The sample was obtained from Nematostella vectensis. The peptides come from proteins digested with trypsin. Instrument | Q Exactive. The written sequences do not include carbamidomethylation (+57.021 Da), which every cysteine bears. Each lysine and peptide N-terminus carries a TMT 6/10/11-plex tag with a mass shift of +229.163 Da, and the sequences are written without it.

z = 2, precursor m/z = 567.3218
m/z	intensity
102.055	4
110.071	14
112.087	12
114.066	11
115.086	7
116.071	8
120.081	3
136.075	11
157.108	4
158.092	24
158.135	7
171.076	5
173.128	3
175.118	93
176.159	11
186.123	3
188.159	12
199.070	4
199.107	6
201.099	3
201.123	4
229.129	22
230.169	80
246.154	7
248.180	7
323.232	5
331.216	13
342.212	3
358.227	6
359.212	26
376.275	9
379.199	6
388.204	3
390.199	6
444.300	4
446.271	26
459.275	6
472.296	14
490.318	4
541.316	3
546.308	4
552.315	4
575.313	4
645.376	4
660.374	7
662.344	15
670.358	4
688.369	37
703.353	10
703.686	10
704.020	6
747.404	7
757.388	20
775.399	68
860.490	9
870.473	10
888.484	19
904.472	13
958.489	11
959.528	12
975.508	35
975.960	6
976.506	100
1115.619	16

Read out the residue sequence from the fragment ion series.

The precursor sits at m/z 567.3218 with charge 2+, so the neutral mass is 1132.629 Da.

y ions, from the C-terminus, starting at water plus a proton (19.018):
y1 175.118: +156.100 = R
y2 246.154: +71.036 = A
y4 446.271: +200.117 = tentatively L/I + S, or T + V, order unknown
y5 575.313: +129.042 = E
y6 662.344: +87.031 = S
Last y -> MH+ (whole peptide): 471.29 = tentatively E + L/I, after taking off the terminal +229.16, order unknown

b series, read from the N-terminus, starting from a proton (1.007):
b1 359.212: +358.205 = E with the terminal +229.16
b2 472.296: +113.084 = L/I
b4 688.369: +216.073 = tentatively D + T, or E + S, order unknown
b5 775.399: +87.030 = S
b6 888.484: +113.085 = L/I
b7 959.528: +71.044 = A
Step from the last b ion to MH+ less water: 156.10 = R

Peptide: ELSESIAR | calculated mass: 1132.629 Da. Caveat: nothing in these steps tells L from I.

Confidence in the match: 99%
Matched peaks:
ion	m/z
immonium E	102.055
immonium R-NH3	112.087
y1-H2O	157.108
y1-NH3	158.092
int LS-CO	173.128
y1	175.118
int LS	201.123
y2-NH3	229.129
cleaved tag	230.169
y2	246.154
a1	331.216
y3-NH3	342.212
b1	359.212
a2	444.300
y4	446.271
b2	472.296
b3-H2O	541.316
y5	575.313
a4	660.374
y6	662.344
b4-H2O	670.358
b4	688.369
a5	747.404
b5-H2O	757.388
b5	775.399
a6	860.490
b6-H2O	870.473
b6	888.484
b7	959.528